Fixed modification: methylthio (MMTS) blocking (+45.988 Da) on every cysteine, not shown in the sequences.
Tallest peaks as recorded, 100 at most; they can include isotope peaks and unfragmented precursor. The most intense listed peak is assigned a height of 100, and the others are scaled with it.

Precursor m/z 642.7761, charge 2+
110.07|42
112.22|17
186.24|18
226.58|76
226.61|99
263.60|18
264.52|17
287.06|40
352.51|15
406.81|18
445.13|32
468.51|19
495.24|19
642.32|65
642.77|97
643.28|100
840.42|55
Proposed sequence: HCASPPPSSNNK - tentative, 60%; something else - tentative, 40%
Observed mass: 1283.538 Da
Peak assignments:
| m/z | ion |
|---|---|
| 110.07 | immonium H |
| 287.06 | b2 |
| 445.13 | b4 |
| 840.42 | y8 |

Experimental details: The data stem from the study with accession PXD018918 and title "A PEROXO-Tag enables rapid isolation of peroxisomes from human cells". The sample material stems from Homo sapiens. Sample conditions: strain: HEK293T; material: whole-cell lysate; extract: none (whole-cell digest); pool: Control-PEROXO and HA-PEROXO cells combined, high pH fractionated. enzyme=trypsin. The instrument used was Q Exactive HF-X.